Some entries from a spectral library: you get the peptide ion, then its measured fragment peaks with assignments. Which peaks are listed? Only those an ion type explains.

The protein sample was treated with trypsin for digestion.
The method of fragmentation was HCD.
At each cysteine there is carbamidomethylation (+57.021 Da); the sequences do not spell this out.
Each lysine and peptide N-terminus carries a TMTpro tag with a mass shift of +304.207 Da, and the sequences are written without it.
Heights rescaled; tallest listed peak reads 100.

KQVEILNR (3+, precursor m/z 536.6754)
175.119 (100) <y1>
547.347 (95) <b4^2>
515.331 (57) <y4>
305.215 (56) <intact tag>
603.889 (32) <b5^2>
871.501 (27) <y7>
272.135 (27) <y2-17>
433.292 (23) <b2^2>
644.373 (22) <y5>
482.826 (21) <b3^2>
369.262 (19) <b1^2>
112.087 (18) <R-17 immonium>
158.093 (17) <y1-17>
743.442 (17) <y6>
402.246 (16) <y3>
Assignment confidence: very high